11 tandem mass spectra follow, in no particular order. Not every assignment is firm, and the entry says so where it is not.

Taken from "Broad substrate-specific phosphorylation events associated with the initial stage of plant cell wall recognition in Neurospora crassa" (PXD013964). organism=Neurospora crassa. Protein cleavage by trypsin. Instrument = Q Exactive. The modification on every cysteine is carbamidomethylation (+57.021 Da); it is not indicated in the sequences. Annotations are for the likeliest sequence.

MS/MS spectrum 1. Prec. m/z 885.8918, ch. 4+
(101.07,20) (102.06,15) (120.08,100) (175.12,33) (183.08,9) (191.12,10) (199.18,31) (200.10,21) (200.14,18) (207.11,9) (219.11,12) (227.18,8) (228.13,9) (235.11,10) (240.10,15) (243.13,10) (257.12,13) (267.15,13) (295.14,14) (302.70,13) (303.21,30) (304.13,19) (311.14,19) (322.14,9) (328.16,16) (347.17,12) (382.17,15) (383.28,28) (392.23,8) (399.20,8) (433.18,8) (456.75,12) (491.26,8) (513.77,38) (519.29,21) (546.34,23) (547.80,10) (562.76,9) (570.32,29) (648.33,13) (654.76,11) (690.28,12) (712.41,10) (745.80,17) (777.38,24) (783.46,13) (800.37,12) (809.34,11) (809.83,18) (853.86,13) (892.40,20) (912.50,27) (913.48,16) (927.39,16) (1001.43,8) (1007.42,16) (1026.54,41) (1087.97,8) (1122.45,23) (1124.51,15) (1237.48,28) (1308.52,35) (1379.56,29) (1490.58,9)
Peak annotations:
175.12  y1 +R
303.21  y2 +K
519.29  y4 +SE
648.33  y5 +E
777.38  y6 +E
892.40  y7 +D
1007.42  y8 +D
1122.45  y9 +D
1237.48  y10 +D
1308.52  y11 +A
654.76  y11++
1379.56  y12 +A
690.28  y12++
853.86  y15++ +AQQ
927.39  y16++ +F
1087.97  y19++ +SSF
227.18  b2 +LI
383.28  b3 +R
546.34  b4 +Y
1124.51  b9
562.76  b9++
1490.58  y13-NH3
745.80  y13-NH3++
809.34  y14-H2O++
809.83  y14-NH3++
712.41  b6-H3PO4
783.46  b7-H3PO4
392.23  b7-H3PO4++
912.50  b8-H3PO4
456.75  b8-H3PO4++
1026.54  b9-H3PO4
513.77  b9-H3PO4++
570.32  b10-H3PO4++
199.18  a2
191.12  int FA-CO
200.10  int AQ
200.14  int NL-CO
207.11  int SF-CO
219.11  int FA
228.13  int NL
235.11  int SF
243.13  int LE
257.12  int QQ
267.15  int FF-CO
295.14  int FF
304.13  int SSF-H2O
322.14  int SSF
328.16  int AQQ
347.17  int FAQ
382.17  int SFF
399.20  int AQQA
101.07  imm Q
102.06  imm E
120.08  imm F
Peptide candidates:
1) LIRYPS[Phospho]AENLESSFFAQQAADDDDEESEKR | near certain, 99%

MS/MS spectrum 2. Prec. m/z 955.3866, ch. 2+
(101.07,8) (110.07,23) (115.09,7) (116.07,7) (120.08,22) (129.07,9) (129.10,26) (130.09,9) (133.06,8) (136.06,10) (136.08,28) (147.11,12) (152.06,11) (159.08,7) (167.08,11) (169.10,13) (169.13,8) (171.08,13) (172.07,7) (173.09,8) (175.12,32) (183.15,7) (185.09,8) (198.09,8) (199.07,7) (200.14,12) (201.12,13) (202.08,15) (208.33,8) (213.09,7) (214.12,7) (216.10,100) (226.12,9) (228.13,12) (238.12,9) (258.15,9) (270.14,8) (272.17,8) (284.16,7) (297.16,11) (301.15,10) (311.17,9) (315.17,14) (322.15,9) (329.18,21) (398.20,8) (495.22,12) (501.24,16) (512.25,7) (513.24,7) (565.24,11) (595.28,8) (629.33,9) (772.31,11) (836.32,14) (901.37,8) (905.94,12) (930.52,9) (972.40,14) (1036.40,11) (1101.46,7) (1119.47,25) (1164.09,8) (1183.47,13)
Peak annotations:
175.12  y1 +R
322.15  y2 +M[Oxidation]
565.24  y4 +NE
216.10  b2 +TN
329.18  b3 +L
629.33  b6 +SNV
501.24  y4-CH4SO
836.32  y7-H3PO4
1036.40  y9-H3PO4
1183.47  y10-H3PO4
198.09  b2-H2O
199.07  b2-NH3
311.17  b3-H2O
398.20  b4-H2O
512.25  b5-H2O
513.24  b5-NH3
297.16  int NLS-H2O
301.15  int SNV
315.17  int NLS
120.08  imm F
Peptide candidates:
1) TNLSNVFAES[Phospho]SDNEM[Oxidation]R | toss-up, 60%
2) TNLSNVFAESS[Phospho]DNEM[Oxidation]R | toss-up, 40%
The doubt is over which residue is modified.

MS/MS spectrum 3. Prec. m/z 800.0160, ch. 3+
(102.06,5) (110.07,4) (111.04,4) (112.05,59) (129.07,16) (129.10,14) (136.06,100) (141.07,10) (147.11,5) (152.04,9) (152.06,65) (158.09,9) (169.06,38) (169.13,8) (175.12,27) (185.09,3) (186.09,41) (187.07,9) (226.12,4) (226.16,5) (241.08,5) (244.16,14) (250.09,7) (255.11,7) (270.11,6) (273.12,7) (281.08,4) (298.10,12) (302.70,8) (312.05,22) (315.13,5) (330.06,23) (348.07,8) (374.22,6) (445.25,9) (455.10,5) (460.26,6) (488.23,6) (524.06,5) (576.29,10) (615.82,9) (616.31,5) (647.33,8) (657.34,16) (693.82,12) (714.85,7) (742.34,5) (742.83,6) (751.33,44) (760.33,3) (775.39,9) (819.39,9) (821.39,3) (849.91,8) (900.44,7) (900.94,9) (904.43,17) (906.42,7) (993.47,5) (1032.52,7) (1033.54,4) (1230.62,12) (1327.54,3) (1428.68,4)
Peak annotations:
175.12  y1 +R
374.22  y3 +AQ
445.25  y4 +A
576.29  y5 +M
647.33  y6 +A
775.39  y7 +Q
904.43  y8 +E
1032.52  y9 +K
1230.62  y11 +PT
615.82  y11++
186.09  b2 +GQ
315.13  b3 +E
657.34  y12-H3PO4++
714.85  y13-H3PO4++
849.91  y16-H3PO4++
900.44  y17-H3PO4++
993.47  y19-H3PO4++
169.06  b2-NH3
298.10  b3-NH3
158.09  a2
255.11  int TGN-H2O
273.12  int TGN
102.06  imm E
900.94  y17-H3PO4++ isotope
Peptide candidates:
1) GQEGETGNVDT[Phospho]PTKEQAMAAQR | near certain, 99%

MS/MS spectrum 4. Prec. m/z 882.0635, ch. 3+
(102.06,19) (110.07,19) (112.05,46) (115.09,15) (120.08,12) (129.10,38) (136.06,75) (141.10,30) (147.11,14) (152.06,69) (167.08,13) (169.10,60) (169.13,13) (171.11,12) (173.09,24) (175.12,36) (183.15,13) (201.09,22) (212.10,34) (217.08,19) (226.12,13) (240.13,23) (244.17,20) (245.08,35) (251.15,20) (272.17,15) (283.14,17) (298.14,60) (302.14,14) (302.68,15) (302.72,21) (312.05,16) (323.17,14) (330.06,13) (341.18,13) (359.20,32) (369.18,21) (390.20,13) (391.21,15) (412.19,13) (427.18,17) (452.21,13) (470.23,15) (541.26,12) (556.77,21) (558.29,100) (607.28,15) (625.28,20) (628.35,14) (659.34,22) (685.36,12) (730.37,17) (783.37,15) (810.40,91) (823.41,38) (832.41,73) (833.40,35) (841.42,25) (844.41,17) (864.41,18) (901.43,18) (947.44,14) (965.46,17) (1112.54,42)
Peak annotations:
147.11  y1 +K
390.20  y3 +NE
558.29  y5 +PA
659.34  y6 +T
730.37  y7 +A
844.41  y8 +N
901.43  y9 +G
1112.54  y11 +PN
556.77  y11++
245.08  b2 +DE
129.10  y1-H2O
541.26  y5-NH3
427.18  b4-H3PO4
625.28  b6-H3PO4
864.41  b9-H3PO4
965.46  b10-H3PO4
217.08  a2
240.13  int PAA
283.14  int PAN
298.14  int PAE
302.14  int EAT
341.18  int TPAA
369.18  int PAEA
470.23  int PAEAT
102.06  imm E
Peptide candidates:
1) DELS[Phospho]PTPAATPAEATPNGNATPANEK | very likely, 85%
2) DELSPT[Phospho]PAATPAEATPNGNATPANEK | long shot, 10%
The doubt is over which residue is modified.

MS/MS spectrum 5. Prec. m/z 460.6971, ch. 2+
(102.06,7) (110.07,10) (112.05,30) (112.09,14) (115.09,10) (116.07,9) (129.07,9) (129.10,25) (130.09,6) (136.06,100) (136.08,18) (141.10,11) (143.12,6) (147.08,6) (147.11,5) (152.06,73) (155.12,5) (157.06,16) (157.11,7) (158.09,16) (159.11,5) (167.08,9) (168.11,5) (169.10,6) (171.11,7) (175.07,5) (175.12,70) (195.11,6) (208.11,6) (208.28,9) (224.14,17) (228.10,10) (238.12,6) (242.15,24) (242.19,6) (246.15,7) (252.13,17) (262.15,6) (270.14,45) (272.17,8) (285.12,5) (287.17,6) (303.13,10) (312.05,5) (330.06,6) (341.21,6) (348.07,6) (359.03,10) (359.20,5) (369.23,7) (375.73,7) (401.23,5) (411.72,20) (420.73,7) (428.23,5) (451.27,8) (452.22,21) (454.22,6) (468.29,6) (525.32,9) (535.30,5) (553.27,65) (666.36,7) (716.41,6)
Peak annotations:
175.12  y1 +R
452.22  y4 +GYG
553.27  y5 +T
666.36  y6 +I
157.11  y1-H2O
158.09  y1-NH3
157.06  b2-H3PO4
270.14  b3-H3PO4
112.09  imm R-NH3
136.08  imm Y
Peptide candidates:
1) SS[Phospho]ITGYGR | toss-up, 60%
2) S[Phospho]SITGYGR | toss-up, 40%
The doubt is over which residue is modified.

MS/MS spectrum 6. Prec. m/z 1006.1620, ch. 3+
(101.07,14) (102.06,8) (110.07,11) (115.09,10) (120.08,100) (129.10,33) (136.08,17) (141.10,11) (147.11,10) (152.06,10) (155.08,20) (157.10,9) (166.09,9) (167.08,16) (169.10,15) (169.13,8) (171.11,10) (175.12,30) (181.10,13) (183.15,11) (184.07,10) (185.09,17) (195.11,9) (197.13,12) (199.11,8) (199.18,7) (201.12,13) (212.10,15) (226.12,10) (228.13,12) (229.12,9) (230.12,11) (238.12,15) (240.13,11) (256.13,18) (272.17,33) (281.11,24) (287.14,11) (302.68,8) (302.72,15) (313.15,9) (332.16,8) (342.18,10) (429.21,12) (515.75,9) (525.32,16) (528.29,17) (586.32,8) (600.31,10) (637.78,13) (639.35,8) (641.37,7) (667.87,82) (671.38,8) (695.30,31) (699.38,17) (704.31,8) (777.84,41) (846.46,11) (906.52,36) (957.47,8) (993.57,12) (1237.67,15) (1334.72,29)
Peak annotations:
175.12  y1 +R
272.17  y2 +P
525.32  y5 +PGV
639.35  y6 +N
906.52  y9 +PGL
1237.67  y12 +PFS
1334.72  y13 +P
667.87  y13++
199.18  a2
238.12  int PGT-H2O
256.13  int PGT
332.16  int PFS
342.18  int PPF
429.21  int PPFS
120.08  imm F
Peptide candidates:
1) ILNRTS[Phospho]AATMSSNPGTPPFSPGLNPGVPR | long shot, 25%
2) ILNRTSAATMS[Phospho]SNPGTPPFSPGLNPGVPR | long shot, 15%
3) ILNRTSAATMSS[Phospho]NPGTPPFSPGLNPGVPR | long shot, 15%
4) ILNRTSAAT[Phospho]MSSNPGTPPFSPGLNPGVPR | long shot, 15%
The doubt is over which residue is modified.

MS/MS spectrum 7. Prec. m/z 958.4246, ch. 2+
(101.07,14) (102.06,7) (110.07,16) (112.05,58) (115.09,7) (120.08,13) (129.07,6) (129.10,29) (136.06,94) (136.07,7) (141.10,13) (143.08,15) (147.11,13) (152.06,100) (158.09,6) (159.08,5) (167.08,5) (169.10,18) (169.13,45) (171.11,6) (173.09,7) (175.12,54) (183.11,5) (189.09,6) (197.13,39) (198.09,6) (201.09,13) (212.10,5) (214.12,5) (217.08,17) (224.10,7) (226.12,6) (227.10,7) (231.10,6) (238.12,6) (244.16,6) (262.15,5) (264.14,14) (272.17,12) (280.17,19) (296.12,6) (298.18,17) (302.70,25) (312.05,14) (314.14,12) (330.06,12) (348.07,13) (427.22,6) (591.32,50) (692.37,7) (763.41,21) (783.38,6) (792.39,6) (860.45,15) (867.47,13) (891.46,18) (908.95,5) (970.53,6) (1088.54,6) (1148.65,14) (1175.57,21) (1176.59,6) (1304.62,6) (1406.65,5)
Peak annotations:
175.12  y1 +R
591.32  y5
692.37  y6 +T
763.41  y7 +A
891.46  y9 +GA
217.08  b2 +SE
314.14  b3 +P
158.09  y1-NH3
1088.54  y11-H3PO4
1175.57  y12-H3PO4
1304.62  y13-H3PO4
296.12  b3-H2O
189.09  a2
280.17  int PVT-H2O
298.18  int PVT
427.22  int EPVT
101.07  imm Q
102.06  imm E
120.08  imm F
Peptide candidates:
1) SEPVTESQS[Phospho]GAATPTFAR | toss-up, 60%
2) SEPVTES[Phospho]QSGAATPTFAR | long shot, 35%
The doubt is over which residue is modified.

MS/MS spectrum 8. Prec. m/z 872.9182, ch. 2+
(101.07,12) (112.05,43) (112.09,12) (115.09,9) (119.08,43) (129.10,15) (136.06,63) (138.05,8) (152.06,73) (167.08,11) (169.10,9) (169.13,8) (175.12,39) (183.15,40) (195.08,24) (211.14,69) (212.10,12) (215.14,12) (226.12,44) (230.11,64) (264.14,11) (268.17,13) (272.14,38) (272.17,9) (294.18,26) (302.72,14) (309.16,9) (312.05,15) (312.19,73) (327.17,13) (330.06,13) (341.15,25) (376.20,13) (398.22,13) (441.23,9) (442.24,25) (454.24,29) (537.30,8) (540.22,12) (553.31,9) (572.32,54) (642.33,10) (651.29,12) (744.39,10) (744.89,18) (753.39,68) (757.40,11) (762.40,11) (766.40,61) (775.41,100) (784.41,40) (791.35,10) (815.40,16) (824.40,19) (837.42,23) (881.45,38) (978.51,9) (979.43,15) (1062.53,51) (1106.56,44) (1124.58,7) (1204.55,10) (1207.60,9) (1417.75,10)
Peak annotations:
175.12  y1 +R
540.22  y4 +PTS[Phospho]
979.43  y9
1204.55  y11 +PQ
230.11  b2 +TQ
327.17  b3 +P
766.40  b7
442.24  y4-H3PO4
642.33  y6-H3PO4
784.41  y8-H3PO4
881.45  y9-H3PO4
441.23  y9-H3PO4++
1106.56  y11-H3PO4
1207.60  y12-H3PO4
1417.75  y14-H3PO4
212.10  b2-H2O
309.16  b3-H2O
294.18  int PLT-H2O
312.19  int PLT
537.30  int PLTPQ
101.07  imm Q
112.09  imm R-NH3
Peptide candidates:
1) TQPLTPQPAAAEPTS[Phospho]R | likely, 70%
2) TQPLTPQPAAAEPT[Phospho]SR | long shot, 30%
The doubt is over which residue is modified.

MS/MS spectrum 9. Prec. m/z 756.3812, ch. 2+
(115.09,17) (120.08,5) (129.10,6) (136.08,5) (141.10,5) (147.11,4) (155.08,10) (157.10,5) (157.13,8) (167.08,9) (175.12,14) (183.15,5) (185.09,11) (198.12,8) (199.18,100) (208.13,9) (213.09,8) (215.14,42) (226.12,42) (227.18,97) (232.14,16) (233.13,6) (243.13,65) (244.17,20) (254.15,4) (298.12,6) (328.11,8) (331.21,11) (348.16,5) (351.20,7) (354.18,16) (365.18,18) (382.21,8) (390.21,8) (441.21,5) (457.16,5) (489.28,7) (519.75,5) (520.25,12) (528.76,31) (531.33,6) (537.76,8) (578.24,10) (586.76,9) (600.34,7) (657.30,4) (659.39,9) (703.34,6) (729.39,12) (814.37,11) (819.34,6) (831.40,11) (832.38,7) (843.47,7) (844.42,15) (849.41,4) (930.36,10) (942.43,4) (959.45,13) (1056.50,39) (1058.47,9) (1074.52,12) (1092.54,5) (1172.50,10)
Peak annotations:
147.11  y1 +K
244.17  y2 +P
819.34  y7
1172.50  y10 +PQQ
586.76  y10++
227.18  b2 +LI
129.10  y1-H2O
849.41  y8-H3PO4
930.36  y8-NH3
1074.52  y10-H3PO4
537.76  y10-H3PO4++
578.24  y10-NH3++
199.18  a2
354.18  int PQQ
441.21  int PQQS
120.08  imm F
Peptide candidates:
1) LIIPQQSSFSS[Phospho]PK | likely, 65%
2) LIIPQQSSFS[Phospho]SPK | long shot, 10%
3) LIIPQQSS[Phospho]FSSPK | long shot, 10%
4) LIIPQQS[Phospho]SFSSPK | long shot, 10%
The doubt is over which residue is modified.

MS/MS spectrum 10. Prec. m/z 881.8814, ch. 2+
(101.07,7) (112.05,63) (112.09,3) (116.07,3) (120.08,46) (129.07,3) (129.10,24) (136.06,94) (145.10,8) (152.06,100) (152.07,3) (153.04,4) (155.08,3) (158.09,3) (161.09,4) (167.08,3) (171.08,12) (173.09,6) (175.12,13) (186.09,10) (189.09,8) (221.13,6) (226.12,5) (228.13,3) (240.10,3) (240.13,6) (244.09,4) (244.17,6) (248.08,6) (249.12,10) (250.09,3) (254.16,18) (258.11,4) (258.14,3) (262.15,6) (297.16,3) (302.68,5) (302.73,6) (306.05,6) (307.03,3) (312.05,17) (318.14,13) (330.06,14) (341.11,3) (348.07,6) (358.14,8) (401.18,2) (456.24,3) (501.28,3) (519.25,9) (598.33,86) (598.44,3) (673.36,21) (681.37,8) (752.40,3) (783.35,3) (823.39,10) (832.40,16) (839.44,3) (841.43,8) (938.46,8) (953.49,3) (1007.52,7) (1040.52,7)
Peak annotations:
175.12  y1 +R
501.28  y4 +PQT
598.33  y5 +P
189.09  b2 +ST
158.09  y1-NH3
681.37  y6-H3PO4
752.40  y7-H3PO4
839.44  y8-H3PO4
953.49  y9-H3PO4
1040.52  y10-H3PO4
171.08  b2-H2O
318.14  b3-H2O
161.09  a2
101.07  imm Q
112.09  imm R-NH3
120.08  imm F
Peptide candidates:
1) STFTSTSNSAT[Phospho]PPQTR | very likely, 85%

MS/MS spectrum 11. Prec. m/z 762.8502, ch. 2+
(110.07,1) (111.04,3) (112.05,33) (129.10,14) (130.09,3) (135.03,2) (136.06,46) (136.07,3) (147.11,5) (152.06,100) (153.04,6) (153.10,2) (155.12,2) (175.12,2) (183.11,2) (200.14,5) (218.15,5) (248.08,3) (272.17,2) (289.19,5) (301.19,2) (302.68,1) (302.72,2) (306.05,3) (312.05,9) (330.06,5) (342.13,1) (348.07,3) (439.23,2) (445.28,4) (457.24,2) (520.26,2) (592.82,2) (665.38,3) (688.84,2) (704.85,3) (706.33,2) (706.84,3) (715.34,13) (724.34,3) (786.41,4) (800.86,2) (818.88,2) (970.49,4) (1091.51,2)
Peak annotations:
147.11  y1 +K
218.15  y2 +A
289.19  y3 +A
445.28  y5 +GV
786.41  y8 +PED
970.49  y10 +PS
200.14  b2 +KA
301.19  b3 +T
129.10  y1-H2O
130.09  y1-NH3
520.26  y11-H3PO4++
183.11  b2-NH3
457.24  b5-H3PO4
Peptide candidates:
1) KATSS[Phospho]PSPEDGVAAK | likely, 80%
2) KATS[Phospho]SPSPEDGVAAK | long shot, 5%
The doubt is over which residue is modified.